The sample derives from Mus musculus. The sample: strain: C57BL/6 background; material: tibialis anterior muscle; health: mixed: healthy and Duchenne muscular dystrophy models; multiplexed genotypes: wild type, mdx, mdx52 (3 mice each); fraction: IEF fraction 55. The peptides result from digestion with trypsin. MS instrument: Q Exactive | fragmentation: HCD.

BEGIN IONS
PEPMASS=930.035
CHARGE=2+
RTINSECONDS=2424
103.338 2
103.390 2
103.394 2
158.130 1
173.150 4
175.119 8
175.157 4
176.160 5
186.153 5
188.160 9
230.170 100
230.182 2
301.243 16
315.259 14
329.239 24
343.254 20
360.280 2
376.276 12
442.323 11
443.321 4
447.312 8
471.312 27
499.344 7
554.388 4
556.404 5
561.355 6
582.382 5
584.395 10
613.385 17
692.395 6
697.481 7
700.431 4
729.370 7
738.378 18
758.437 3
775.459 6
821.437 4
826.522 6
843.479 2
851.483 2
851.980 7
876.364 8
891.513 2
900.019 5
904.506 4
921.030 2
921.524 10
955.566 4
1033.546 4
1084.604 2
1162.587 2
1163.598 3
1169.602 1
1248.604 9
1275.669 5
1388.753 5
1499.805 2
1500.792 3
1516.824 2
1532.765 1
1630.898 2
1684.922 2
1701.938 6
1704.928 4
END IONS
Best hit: [TMT6plex]-LQLLEEENK[TMT6plex]ER, confident
Elemental formula: C75[13C]8H141N19[15N]2O26
Theoretical neutral mass: 1858.0566 Da
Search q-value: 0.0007
From protein: Mitochondrial fission factor (Mff, Q6PCP5)
Species: Mus musculus
Observed mass: 1858.055 Da
Marked peaks: 175.119 y1 | 230.170 cleaved tag | 315.259 a1 | 343.254 b1 | 443.321 a2 | 471.312 b2 | 556.404 a3 | 584.395 b3 | 697.481 b4 | 758.437 y4-NH3 | 775.459 y4 | 826.522 b5 | 904.506 y5 | 921.030 precursor-H2O(2+) | 921.524 precursor-NH3(2+) | 955.566 b6 | 1033.546 y6 | 1084.604 b7 | 1162.587 y7 | 1275.669 y8 | 1388.753 y9 | 1516.824 y10
Apparently also in the isolation window: [TMT6plex]-VLGNPSNEEMNAK[TMT6plex] (2+, m/z 931.00): 376.276 y1 | 442.323 b2 | 447.312 y2 | 499.344 b3 | 561.355 y3 | 613.385 b4 | 692.395 y4 | 821.437 y5 | 1169.602 b9 | 1248.604 y9 | 1532.765 y12